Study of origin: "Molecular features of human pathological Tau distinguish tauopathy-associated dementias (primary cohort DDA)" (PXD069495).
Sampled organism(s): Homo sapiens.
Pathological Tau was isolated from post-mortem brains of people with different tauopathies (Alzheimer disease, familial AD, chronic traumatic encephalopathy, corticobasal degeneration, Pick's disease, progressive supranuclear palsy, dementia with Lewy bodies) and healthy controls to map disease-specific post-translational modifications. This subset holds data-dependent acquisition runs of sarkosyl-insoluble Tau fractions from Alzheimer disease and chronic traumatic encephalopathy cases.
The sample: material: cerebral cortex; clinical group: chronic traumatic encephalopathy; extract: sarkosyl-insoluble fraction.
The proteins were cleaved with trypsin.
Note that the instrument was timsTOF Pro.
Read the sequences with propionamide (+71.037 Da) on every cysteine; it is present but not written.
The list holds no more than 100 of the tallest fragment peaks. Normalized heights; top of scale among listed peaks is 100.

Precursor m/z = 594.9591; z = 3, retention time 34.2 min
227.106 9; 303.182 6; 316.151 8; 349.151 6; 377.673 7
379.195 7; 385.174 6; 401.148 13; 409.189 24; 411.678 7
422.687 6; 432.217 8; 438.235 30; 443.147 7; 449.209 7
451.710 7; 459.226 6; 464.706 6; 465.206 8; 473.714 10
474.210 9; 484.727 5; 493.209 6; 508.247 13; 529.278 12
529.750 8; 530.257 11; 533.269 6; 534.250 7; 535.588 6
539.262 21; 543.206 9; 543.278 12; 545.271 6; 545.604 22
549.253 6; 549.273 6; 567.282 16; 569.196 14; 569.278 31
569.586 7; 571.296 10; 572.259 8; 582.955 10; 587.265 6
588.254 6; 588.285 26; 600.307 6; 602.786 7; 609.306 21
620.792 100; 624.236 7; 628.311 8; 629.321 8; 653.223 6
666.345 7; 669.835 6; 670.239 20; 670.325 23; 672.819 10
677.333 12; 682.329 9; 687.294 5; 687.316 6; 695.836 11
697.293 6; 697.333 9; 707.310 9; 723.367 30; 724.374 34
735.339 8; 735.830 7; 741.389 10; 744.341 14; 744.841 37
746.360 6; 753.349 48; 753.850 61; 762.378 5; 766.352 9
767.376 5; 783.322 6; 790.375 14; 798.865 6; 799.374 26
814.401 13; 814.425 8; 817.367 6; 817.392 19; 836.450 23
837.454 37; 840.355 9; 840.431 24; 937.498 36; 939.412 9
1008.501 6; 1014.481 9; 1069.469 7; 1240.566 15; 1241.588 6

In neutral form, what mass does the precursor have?
By the relation M = (m/z − 1.00728) × 3, M is 1781.855 Da.

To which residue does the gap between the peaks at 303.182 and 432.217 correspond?
For a gap of 129.035, the match is glutamate (E), with residue mass 129.043.

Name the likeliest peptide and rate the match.
#1 SVENLPECGITHEQR: 0.99

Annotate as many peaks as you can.
303.182 y2, 316.151 b3, 401.148 int. PEC, 432.217 y3, 543.278 b5, 569.278 y4, 572.259 y9^2, 620.792 y10^2, 670.325 y5, 677.333 y11^2, 790.375 y13-NH3^2, 798.865 y13^2, 840.431 y7, 1014.481 y8, 1240.566 y10
Likely also present: FKDDSNHTIGVEFGSK, 3+, precursor 594.29. Ions: 438.235 y4, 666.345 y6, 723.367 y7, 836.450 y8, 937.498 y9